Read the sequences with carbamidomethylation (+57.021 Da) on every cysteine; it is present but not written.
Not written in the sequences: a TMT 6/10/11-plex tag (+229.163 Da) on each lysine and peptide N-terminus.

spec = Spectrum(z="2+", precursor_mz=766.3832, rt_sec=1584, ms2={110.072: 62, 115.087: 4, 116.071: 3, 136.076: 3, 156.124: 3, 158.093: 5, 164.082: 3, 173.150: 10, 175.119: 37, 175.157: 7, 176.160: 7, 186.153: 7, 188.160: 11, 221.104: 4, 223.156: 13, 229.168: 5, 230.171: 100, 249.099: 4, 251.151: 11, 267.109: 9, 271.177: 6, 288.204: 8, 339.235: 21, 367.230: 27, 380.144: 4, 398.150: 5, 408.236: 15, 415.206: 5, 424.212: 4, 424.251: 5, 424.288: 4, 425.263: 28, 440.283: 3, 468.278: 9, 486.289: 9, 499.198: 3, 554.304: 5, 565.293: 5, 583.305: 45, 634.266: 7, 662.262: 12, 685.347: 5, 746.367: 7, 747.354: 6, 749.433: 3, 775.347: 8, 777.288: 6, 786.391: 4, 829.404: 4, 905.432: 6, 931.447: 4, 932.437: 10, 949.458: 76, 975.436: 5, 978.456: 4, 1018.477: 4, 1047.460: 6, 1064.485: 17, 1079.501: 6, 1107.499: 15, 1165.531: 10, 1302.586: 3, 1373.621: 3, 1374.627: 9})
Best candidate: HTN[Deamidated]YTMEHIR
Confidence: 65%
Lower-ranked matches: HTN[Deamidated]YTMEHLR (confidence 30%)
The I/L forms fit the peaks equally well.
Observed mass: 1530.752 Da
Matched peaks for the leading candidate:
- immonium H, 110.07
- immonium Y, 136.08
- y1-NH3, 158.09
- y1, 175.12
- int. HI-CO, 223.16
- intact tag, 230.17
- int. EH-H2O, 249.10
- int. HI, 251.15
- int. EH, 267.11
- y2-NH3, 271.18
- y2, 288.20
- a1, 339.24
- b1, 367.23
- int. TN[Deamidated]Y, 380.14
- int. MEH, 398.15
- y3-NH3, 408.24
- b5-H2O++, 415.21
- b5++, 424.21
- y3, 425.26
- a2, 440.28
- b2, 468.28
- int. TMEH, 499.20
- y4, 554.30
- b3-H2O, 565.29
- b3, 583.31
- y5, 685.35
- b4, 746.37
- y6, 786.39
- b5-H2O, 829.40
- y7-H2O, 931.45
- y7-NH3, 932.44
- y7, 949.46
- b6, 978.46
- y8-NH3, 1047.46
- y8, 1064.49
- a7, 1079.50
- b7, 1107.50
- y9, 1165.53

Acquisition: The sample material stems from Mus musculus. Sample details: material: skeletal muscle. Protein cleavage by trypsin. Spectrometer: Q Exactive HF.